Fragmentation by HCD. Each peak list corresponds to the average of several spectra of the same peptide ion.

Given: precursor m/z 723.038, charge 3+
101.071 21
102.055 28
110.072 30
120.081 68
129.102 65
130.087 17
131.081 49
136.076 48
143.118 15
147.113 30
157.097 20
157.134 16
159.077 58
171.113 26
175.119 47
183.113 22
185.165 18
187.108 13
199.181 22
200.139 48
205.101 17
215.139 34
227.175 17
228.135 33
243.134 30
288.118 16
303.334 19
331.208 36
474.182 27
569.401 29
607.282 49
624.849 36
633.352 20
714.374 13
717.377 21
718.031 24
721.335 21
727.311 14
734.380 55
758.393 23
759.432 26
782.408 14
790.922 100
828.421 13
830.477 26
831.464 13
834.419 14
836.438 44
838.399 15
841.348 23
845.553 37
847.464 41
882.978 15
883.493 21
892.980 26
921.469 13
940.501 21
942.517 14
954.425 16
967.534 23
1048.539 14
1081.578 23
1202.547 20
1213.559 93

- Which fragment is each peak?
  790.922 y15^2
159.077 b2
734.380 y14^2
131.081 a2
175.119 y1
847.464 y16^2
331.208 y3
110.072 imm(H)
102.055 imm(E)
474.182 b5
830.477 y8
759.432 y7
967.534 y9
1081.578 y10
883.493 y17^2 isotope
940.501 y18^2
633.352 y12^2
288.118 b3
882.978 y17^2
782.408 y15-17^2

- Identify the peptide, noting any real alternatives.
  SAEDAIISDALNHASIIDGVR [0.99]

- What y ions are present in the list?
  y1, y3, y7, y8, y9, y10, y12, y14, y15, y16, y17 and y18.

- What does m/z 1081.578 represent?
  At m/z 1081.578: y10, corresponding to the last 10 residues (NHASIIDGVR), charge 1+.